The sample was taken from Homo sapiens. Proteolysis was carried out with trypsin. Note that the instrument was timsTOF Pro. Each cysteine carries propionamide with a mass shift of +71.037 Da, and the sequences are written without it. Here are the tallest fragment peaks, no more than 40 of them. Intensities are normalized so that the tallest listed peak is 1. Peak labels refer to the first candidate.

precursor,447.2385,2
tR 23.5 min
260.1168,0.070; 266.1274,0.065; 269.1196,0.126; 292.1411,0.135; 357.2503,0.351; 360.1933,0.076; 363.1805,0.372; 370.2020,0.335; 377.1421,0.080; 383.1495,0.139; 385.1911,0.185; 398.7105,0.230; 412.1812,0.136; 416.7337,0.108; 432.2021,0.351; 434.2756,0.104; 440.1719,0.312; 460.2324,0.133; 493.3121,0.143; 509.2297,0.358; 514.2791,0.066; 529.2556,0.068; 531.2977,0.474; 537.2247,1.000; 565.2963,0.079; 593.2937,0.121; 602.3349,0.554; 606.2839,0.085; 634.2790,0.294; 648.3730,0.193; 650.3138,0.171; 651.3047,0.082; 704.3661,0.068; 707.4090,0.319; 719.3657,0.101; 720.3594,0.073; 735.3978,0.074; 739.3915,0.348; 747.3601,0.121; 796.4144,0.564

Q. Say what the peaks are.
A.
m/z 357.2503: y3+
m/z 531.2977: y4+
m/z 602.3349: y5+
m/z 739.3915: y6+
m/z 370.2020: y6++
m/z 796.4144: y7+
m/z 398.7105: y7++
m/z 292.1411: b3+
m/z 363.1805: b4+
m/z 537.2247: b5+
m/z 269.1196: b5++
m/z 634.2790: b6+
m/z 747.3601: b7+
m/z 509.2297: a5+
m/z 606.2839: a6+
m/z 719.3657: a7+
m/z 266.1274: int. GHA
m/z 383.1495: int. HAC
m/z 385.1911: int. CPI
m/z 440.1719: int. GHAC

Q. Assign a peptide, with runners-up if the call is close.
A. PGHACPIK (confidence 99%)

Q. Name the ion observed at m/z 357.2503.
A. Ion y3+ is the peak at m/z 357.2503: the last 3 residues (PIK), charge 1+.

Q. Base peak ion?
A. m/z 537.2247 is assigned as b5+, that is, the first 5 residues (PGHAC), charge 1+.

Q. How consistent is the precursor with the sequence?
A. m/z (calc) = 447.2367; error = +4.0 ppm.